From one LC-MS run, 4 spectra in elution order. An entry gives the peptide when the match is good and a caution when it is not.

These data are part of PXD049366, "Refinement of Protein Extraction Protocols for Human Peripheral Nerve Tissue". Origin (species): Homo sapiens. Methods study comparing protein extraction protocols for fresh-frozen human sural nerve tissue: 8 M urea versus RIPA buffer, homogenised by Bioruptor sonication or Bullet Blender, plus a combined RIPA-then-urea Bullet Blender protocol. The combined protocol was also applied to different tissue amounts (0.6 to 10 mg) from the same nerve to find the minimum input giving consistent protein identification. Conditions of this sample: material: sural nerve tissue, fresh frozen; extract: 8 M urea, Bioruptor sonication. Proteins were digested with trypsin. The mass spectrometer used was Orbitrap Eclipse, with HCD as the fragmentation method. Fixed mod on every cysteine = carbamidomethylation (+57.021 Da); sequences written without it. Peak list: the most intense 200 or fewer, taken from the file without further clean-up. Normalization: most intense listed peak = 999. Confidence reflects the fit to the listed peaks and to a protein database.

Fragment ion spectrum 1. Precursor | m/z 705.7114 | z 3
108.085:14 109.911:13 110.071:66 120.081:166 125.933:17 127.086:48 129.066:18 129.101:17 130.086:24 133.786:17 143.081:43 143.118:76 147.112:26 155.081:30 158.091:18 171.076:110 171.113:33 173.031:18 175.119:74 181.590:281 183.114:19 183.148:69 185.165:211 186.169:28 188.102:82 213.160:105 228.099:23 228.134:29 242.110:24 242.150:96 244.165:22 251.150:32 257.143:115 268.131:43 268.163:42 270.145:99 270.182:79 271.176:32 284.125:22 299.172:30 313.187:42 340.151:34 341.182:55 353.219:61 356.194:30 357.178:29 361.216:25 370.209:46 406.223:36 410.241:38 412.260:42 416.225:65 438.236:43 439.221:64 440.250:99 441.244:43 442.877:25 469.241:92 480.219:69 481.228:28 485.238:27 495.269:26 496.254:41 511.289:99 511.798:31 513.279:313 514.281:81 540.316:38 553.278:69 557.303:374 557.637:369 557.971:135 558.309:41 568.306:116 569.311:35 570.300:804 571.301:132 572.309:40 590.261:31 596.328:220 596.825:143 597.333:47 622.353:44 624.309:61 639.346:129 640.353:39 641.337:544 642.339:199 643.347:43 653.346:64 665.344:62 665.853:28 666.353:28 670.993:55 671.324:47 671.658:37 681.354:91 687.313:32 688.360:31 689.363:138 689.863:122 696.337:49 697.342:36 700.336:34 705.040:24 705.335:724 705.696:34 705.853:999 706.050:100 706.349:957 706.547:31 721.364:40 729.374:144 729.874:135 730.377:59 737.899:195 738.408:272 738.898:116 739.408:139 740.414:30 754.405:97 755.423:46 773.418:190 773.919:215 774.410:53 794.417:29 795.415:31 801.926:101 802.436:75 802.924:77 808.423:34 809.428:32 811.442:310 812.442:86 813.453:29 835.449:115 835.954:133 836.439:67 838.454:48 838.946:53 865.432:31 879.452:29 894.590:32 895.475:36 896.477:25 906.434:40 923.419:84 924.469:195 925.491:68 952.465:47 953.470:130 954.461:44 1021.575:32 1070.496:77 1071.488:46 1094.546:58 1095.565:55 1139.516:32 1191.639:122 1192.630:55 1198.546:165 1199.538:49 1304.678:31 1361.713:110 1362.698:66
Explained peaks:
* 147.112 = y1
* 244.165 = y2
* 1304.678 = y11
* 737.899 = y13++
* 795.415 = y14++
* 641.337 = b6
* 811.442 = b8
* 835.954 = b15++
* 879.452 = b16++
* 129.101 = y1-H2O
* 130.086 = y1-NH3
* 341.182 = y3-NH3
* 836.439 = y15-NH3++
* 624.309 = b6-NH3
* 794.417 = b8-NH3
* 120.081 = immonium F
* 642.339 = b6 isotope
* 643.347 = b6 2nd isotope
* 812.442 = b8 isotope
* 813.453 = b8 2nd isotope
Best hit: QQGLVDGLFLLRDSQSNPK
Estimated confidence: about even, 40%

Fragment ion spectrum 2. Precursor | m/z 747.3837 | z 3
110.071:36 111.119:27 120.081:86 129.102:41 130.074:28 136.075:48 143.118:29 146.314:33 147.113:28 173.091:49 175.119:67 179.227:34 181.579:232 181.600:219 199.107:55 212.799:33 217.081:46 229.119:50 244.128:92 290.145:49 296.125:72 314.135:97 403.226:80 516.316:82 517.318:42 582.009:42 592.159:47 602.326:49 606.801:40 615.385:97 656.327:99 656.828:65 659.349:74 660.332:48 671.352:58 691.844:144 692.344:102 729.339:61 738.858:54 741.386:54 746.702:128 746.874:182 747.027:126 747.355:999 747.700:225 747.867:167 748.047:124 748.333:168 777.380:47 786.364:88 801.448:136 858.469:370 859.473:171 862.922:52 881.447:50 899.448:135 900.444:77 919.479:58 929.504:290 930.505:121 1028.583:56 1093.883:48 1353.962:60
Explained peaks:
* 175.119 = y1
* 290.145 = y2
* 403.226 = y3
* 516.316 = y4
* 615.385 = y5
* 801.448 = y7
* 858.469 = y8
* 929.504 = y9
* 1028.583 = y10
* 671.352 = y13++
* 173.091 = b2
* 244.128 = b3
* 786.364 = b8
* 899.448 = b9
* 881.447 = b9-H2O
* 741.386 = parent-H2O+++
* 199.107 = internal PT
* 217.081 = internal TD
* 229.119 = internal EV
* 296.125 = internal PTD-H2O
* 314.135 = internal PTD
* 517.318 = y4 isotope
* 859.473 = y8 isotope
* 900.444 = b9 isotope
* 930.505 = y9 isotope
Best hit: TAAINADELPTDVAGGEVLLDR
Estimated confidence: almost certain, 99%
Elemental formula: C95H158N26O36; Monoisotopic mass: 2239.1332 Da; Share of listed intensity explained: 38%; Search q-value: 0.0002; Protein match: Spectrin alpha chain, erythrocytic 1 (SPTA1, P02549)

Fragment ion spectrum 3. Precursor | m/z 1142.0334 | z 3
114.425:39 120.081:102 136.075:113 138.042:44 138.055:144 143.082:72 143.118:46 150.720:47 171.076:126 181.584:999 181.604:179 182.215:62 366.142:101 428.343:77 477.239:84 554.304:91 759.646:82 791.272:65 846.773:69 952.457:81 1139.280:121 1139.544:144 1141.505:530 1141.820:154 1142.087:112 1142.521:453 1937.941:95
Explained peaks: -
Best hit: unidentified

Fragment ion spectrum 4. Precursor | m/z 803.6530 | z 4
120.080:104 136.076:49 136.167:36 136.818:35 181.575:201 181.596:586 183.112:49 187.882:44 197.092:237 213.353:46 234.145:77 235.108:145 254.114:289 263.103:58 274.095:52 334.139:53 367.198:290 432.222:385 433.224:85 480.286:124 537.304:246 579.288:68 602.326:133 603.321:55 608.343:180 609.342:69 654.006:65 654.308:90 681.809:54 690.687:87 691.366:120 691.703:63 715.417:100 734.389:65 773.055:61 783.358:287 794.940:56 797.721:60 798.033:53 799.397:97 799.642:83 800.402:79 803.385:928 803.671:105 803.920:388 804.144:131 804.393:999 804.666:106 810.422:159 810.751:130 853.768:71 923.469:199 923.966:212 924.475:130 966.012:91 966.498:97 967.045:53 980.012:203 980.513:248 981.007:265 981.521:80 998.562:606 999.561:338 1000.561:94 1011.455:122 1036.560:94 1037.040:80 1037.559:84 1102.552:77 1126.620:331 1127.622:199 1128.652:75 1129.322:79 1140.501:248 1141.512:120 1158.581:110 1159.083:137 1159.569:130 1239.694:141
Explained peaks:
* 234.145 = y2
* 654.308 = y6
* 783.358 = y7
* 1011.455 = y9
* 1140.501 = y10
* 263.103 = b2
* 334.139 = b3
* 923.469 = b16++
* 980.012 = b17++
* 1036.560 = b18++
* 691.366 = b18+++
* 734.389 = b19+++
* 1158.581 = b20++
* 810.422 = b21+++
* 235.108 = a2
* 799.397 = parent-NH3++++
* 120.080 = immonium F
* 691.703 = b18+++ isotope
* 799.642 = parent-NH3++++ isotope
* 810.751 = b21+++ isotope
* 923.966 = b16++ isotope
* 924.475 = b16++ 2nd isotope
* 980.513 = b17++ isotope
* 981.007 = b17++ 2nd isotope
* 1141.512 = y10 isotope
* 1159.083 = b20++ isotope
Best hit: DFADIPNLRRLDFTGNLIEDIEDGTFSK
Estimated confidence: highly likely, 90%
Elemental formula: C142H219N37O48; Monoisotopic mass: 3210.5833 Da; Share of listed intensity explained: 28%; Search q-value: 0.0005; Protein match: Mimecan (OGN, P20774)